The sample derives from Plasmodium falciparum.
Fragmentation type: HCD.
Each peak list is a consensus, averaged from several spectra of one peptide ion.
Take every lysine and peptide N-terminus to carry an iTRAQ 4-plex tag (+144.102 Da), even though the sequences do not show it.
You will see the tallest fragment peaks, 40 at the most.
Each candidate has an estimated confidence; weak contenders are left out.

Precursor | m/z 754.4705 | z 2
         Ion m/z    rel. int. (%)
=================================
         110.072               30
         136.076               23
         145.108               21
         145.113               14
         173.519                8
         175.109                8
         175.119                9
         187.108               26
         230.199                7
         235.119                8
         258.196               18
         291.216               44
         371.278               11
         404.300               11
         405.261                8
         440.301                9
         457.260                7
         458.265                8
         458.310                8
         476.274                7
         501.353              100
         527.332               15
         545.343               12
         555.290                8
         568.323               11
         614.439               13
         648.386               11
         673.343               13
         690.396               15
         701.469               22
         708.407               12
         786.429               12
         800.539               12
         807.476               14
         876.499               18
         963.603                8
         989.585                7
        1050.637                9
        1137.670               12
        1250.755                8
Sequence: LLSSYVSLPLK [0.99]
Modifications: only the fixed ones
Monoisotopic mass: 1506.9265 Da
Explained intensity: 74%
Protein match: Cysteine-rich protective antigen (CyRPA, Q8IFM8)
Taxon: Plasmodium falciparum
Interpreted peaks: 291.216 = y1 | 404.300 = y2 | 501.353 = y3 | 614.439 = y4 | 701.469 = y5 | 800.539 = y6 | 963.603 = y7 | 1050.637 = y8 | 1137.670 = y9 | 1250.755 = y10 | 258.196 = b1 | 371.278 = b2 | 458.310 = b3 | 545.343 = b4 | 708.407 = b5 | 807.476 = b6 | 440.301 = b3-H2O | 527.332 = b4-H2O | 690.396 = b5-H2O | 876.499 = b7-H2O | 989.585 = b8-H2O | 230.199 = a1 | 187.108 = int VS | 136.076 = immonium Y | 145.108 = whole tag